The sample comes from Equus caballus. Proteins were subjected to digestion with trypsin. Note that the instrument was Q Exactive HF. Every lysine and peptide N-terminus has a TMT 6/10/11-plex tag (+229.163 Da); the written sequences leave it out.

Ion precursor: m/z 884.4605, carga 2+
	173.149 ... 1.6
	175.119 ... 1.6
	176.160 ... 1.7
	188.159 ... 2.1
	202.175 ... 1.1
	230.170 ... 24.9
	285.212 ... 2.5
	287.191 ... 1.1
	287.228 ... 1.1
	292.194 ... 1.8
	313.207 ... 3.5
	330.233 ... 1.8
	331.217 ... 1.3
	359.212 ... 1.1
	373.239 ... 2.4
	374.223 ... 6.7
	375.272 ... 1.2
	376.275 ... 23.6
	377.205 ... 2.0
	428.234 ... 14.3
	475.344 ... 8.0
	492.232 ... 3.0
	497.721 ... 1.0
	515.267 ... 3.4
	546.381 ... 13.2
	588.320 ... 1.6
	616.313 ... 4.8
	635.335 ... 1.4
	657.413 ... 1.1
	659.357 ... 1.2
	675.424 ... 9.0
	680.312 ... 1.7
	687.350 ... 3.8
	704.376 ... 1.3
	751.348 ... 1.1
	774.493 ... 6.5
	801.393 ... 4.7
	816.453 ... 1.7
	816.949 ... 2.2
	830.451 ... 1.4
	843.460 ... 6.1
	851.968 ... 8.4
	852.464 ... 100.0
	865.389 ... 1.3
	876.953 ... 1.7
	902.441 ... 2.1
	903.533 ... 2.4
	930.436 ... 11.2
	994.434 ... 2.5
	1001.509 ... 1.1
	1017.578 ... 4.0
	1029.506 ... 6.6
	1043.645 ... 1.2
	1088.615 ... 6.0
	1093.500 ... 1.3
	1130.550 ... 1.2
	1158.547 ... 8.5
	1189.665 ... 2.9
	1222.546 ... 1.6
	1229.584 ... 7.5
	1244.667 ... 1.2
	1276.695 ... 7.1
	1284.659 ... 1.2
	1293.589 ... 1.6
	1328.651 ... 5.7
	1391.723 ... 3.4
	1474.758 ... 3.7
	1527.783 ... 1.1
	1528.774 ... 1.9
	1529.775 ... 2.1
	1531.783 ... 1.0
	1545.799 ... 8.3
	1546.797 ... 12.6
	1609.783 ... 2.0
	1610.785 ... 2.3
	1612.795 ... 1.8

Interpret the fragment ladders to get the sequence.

With m/z 884.4605 and charge 2+, the precursor has a neutral mass of 1766.906 Da.

y ladder, read from the C-terminal end, beginning with water plus a proton (19.018):
y1 376.275: +357.257 = K(+229.16)
y2 475.344: +99.069 = V
y3 546.381: +71.037 = A
y4 675.424: +129.043 = E
y5 774.493: +99.069 = V
y6 903.533: +129.040 = E
y7 1017.578: +114.045 = N
y8 1088.615: +71.037 = A
y9 1189.665: +101.050 = T
y10 1276.695: +87.030 = S
y11 1391.723: +115.028 = D
End of the y ladder to MH+: 376.19 = M(+15.99) with the terminal +229.16

b series from the N-terminal end, starting value H+ (1.007):
b1 377.205: +376.198 = M(+15.99) with the terminal +229.16
b2 492.232: +115.027 = D
b4 680.312: +188.080 = a mass that would fit G + M, or S + T
b5 751.348: +71.036 = A
b6 865.389: +114.041 = N
b7 994.434: +129.045 = E
b8 1093.500: +99.066 = V
b9 1222.546: +129.046 = E
b10 1293.589: +71.043 = A
Interval from the last b ion to the full peptide (MH+ less H2O): 456.31 = a mass that would fit K(+229.16) + V

The matching peptide is M(+15.99)DSTANEVEAVK; 1766.913 Da is its calculated mass.

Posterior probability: 99%
Peak annotations: precursor-CH4SO²⁺ at 852.464, tag ion at 230.170, y1 at 376.275, b2-CH4SO at 428.234, y3 at 546.381, b7-CH4SO at 930.436, y4 at 675.424, b9-CH4SO at 1158.547, y2 at 475.344, b10-CH4SO at 1229.584, y10 at 1276.695, b8-CH4SO at 1029.506, y5 at 774.493, y8 at 1088.615, b11-CH4SO at 1328.651, b4-CH4SO at 616.313, b6-CH4SO at 801.393, y7 at 1017.578, b5-CH4SO at 687.350, y11 at 1391.723, b3-CH4SO at 515.267, b2 at 492.232, y9 at 1189.665, b7 at 994.434, y6 at 903.533, b1 at 377.205, b4 at 680.312, b10 at 1293.589, b9 at 1222.546, b8 at 1093.500, b6 at 865.389, y4-H2O at 657.413, b5 at 751.348